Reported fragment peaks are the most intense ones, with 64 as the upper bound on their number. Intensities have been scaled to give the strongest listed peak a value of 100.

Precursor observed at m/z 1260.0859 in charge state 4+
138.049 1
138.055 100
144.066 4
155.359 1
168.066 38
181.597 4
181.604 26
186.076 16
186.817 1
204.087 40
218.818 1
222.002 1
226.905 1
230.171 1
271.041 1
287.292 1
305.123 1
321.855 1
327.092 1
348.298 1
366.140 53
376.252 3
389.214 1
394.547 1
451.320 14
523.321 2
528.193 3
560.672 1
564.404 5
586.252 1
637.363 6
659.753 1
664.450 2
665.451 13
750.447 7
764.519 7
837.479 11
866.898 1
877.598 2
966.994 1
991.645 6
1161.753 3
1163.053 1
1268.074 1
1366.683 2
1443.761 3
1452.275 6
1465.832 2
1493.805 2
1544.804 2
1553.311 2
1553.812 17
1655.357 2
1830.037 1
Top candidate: (+304.21)-AFNISPNDTSSGSC(+57.02)GINLVTLK(+304.21) with an N-glycan of about 2134 Da, composition not settled
Probability: 90%
Alternative assignments: none close
Fragment matches:
  138.055 oxonium HexNAc fragment
  144.066 oxonium HexNAc fragment
  168.066 oxonium HexNAc-2H2O
  186.076 oxonium HexNAc-H2O
  204.087 oxonium HexNAc
  366.140 oxonium HexHexNAc
  376.252 b1
  451.320 y1
  523.321 b2
  528.193 oxonium Hex2HexNAc
  564.404 y2
  637.363 b3
  665.451 y3
  750.447 b4
  764.519 y4
  837.479 b5
  877.598 y5
  991.645 y6
  1161.753 y8
  1452.275 Y0^2
  1465.832 y11
  1553.812 Y1^2
  1655.357 Y2^2

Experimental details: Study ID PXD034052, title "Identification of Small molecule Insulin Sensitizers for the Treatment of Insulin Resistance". Sample source (organism): Mus musculus. Proteolysis was carried out with trypsin. Instrument: Orbitrap Eclipse, HCD.